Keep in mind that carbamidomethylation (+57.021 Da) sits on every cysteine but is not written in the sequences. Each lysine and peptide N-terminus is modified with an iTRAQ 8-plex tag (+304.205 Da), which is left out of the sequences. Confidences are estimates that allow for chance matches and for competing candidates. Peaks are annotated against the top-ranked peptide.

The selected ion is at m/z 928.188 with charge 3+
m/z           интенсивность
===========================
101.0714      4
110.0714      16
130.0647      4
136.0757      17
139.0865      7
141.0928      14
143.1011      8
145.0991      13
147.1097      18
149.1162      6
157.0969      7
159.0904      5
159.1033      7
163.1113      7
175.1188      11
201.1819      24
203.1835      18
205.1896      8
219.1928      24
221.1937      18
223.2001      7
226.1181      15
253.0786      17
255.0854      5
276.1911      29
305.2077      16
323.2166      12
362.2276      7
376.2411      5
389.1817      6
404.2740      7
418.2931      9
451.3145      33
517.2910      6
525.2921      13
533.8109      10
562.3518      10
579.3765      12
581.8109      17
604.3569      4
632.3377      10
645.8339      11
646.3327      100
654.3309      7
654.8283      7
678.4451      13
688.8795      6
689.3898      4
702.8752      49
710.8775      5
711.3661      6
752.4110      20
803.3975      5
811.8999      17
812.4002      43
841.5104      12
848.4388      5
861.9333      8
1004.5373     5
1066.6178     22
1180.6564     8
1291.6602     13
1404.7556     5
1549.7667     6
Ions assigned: 451.3145 y1 +K | 579.3765 y2 +Q | 678.4451 y3 +V | 841.5104 y4 +Y | 1066.6178 y6 +PQ | 533.8109 y6 2+ | 1180.6564 y7 +N | 517.2910 b6 2+ | 581.8109 b7 2+ +E | 1291.6602 b8 +E | 646.3327 b8 2+ | 1404.7556 b9 +I | 702.8752 b9 2+ | 752.4110 b10 2+ +V | 562.3518 y2-NH3 | 525.2921 y6-NH3 2+ | 226.1181 PQ internal | 389.1817 PQY internal | 101.0714 immonium Q | 136.0757 immonium Y
Putative IDs:
1) RLQAMEEEIVVNPQYVQK (99%)
Calculated monoisotopic mass: 2781.5309 Da; Share of listed intensity explained: 45%; Bond coverage: 11 of 17; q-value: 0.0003; Measured neutral mass: 2781.542 Da; Residues whose order the peaks leave open: R1-E6, P13-Q14

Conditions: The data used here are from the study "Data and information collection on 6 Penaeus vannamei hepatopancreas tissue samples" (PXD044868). Organism of origin: Penaeus vannamei. Experimental condition: material: hepatopancreas; treatment: white spot syndrome virus infection; time: 12 h post infection. Enzyme used for proteolysis: trypsin. The mass spectrometer was Q Exactive HF.